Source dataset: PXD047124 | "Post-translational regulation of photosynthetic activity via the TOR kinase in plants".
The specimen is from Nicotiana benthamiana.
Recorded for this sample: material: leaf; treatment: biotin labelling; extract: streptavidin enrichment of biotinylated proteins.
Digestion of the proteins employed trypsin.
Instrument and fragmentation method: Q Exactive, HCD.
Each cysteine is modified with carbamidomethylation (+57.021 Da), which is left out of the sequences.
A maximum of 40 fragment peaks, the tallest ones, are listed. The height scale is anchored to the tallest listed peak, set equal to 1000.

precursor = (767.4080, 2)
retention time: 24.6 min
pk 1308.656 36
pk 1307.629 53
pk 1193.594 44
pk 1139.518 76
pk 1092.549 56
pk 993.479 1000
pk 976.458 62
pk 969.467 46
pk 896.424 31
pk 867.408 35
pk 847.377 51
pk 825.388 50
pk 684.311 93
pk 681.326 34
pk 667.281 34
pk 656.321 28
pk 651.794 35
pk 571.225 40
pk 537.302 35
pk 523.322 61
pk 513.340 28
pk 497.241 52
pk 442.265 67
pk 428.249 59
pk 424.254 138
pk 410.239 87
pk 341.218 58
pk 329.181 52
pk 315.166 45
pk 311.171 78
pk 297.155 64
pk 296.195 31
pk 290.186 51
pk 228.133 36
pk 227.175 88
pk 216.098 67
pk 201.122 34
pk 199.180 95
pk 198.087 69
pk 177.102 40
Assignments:
ion	m/z
y4	537.302
y6 +CQ	825.388
y7 +A	896.424
y8 +P	993.479
y8 2+	497.241
y9 +V	1092.549
y10 +T	1193.594
y11 +N	1307.629
b2 +IL	227.175
b3 +N	341.218
b4 +T	442.265
y8-NH3	976.458
b4-H2O	424.254
b5-H2O	523.322
a2	199.180
NT-H2O internal	198.087
TV internal	201.122
NT internal	216.098
LN internal	228.133
NTV-H2O internal	297.155
LNT-H2O internal	311.171
NTV internal	315.166
LNT internal	329.181
LNTV internal	428.249
PACQN internal	571.225
PACQNL internal	684.311
Candidate: ILNTVPACQNLYK
ID confidence: high, 99%
Modifications: only the fixed ones
Chemical formula: C68H112N18O20S
Calculated monoisotopic mass: 1532.8021 Da
Precursor mass error: -0.4 ppm
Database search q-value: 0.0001
Measured neutral mass: 1532.801 Da
Order not fixed by the main ion series: C8-Q9, N10-K13